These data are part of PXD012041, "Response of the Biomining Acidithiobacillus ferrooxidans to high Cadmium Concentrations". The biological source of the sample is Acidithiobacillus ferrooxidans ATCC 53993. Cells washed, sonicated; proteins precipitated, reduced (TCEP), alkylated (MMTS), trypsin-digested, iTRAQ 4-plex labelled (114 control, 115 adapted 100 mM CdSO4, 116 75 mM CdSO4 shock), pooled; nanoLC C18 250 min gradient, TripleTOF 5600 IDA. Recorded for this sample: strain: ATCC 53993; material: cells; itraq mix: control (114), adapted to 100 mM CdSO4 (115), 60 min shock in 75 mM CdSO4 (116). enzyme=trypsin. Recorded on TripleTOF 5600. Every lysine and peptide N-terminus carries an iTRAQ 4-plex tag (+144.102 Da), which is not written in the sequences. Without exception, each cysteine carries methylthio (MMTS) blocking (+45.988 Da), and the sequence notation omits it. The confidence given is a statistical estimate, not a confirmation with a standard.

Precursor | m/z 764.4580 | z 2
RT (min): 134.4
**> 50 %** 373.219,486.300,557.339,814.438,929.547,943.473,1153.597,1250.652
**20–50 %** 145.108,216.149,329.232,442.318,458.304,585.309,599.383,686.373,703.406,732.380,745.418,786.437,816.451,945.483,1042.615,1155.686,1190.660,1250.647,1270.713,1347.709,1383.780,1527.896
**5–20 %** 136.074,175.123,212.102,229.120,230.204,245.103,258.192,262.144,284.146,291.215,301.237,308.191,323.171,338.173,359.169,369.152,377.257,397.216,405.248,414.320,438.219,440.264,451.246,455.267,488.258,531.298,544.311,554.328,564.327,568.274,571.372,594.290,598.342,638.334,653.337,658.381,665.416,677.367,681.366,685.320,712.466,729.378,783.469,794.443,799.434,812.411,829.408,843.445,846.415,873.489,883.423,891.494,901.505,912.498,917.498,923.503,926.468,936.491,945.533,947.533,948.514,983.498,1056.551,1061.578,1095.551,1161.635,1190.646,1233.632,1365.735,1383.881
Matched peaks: {"y2": 262.144, "y6": 658.381, "y7": 745.418, "y8": 816.451, "y10": 1042.615, "y11": 1155.686, "y12": 1270.713, "b1": 258.192, "b2": 373.219, "b3": 486.300, "b4": 599.383, "b5": 712.466, "y5-NH3": 554.328, "y8-NH3": 799.434, "y9-NH3": 912.498, "a3": 458.304, "intact tag": 145.108}
Shortlist: {"IDLILASSPVLSR": 0.99}
Share of listed intensity explained: 24%; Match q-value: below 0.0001; Precursor neutral mass: 1526.901 Da